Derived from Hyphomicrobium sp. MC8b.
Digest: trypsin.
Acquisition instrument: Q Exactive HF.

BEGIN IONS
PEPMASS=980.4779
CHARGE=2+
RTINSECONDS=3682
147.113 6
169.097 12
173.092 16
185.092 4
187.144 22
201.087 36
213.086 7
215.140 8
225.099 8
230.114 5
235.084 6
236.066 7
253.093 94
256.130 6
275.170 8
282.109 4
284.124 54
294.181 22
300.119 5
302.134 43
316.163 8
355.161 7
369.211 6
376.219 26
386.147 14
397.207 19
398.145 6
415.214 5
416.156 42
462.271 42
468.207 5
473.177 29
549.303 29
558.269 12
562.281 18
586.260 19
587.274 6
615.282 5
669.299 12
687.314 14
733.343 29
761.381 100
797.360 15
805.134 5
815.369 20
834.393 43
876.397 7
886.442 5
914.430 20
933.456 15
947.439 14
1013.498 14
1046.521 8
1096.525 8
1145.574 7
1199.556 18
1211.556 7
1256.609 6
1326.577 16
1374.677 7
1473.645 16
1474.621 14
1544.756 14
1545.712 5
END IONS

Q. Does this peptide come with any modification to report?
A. No, none.

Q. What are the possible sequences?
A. DHYGLTQVVADPDSPAFK
How sure: 0.99

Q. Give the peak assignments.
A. y1 147.113, int PA 169.097, int SP 185.092, int LT-CO 187.144, int DP 213.086, int LT 215.140, a2 225.099, int TQ 230.114, b2-H2O 235.084, b2 253.093, int SPA 256.130, int PDS-H2O 282.109, int ADP 284.124, y2 294.181, int PDS 300.119, int PAF 316.163, b3-H2O 398.145, b3 416.156, y4 462.271, int PDSPA 468.207, b4 473.177, y5 549.303, a5 558.269, b5 586.260, b6-H2O 669.299, b6 687.314, y7 761.381, b7-H2O 797.360, b7 815.369, y8 876.397, a8 886.442, b8 914.430, y9 947.439, b9 1013.498, y10 1046.521, y11 1145.574, b11 1199.556, y12-NH3 1256.609, y13 1374.677

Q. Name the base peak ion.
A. mz=761.381; ion=y7; description=the last 7 residues (PDSPAFK), charge 1+

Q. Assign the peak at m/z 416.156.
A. m/z 416.156 is b3: the first 3 residues (DHY), charge 1+.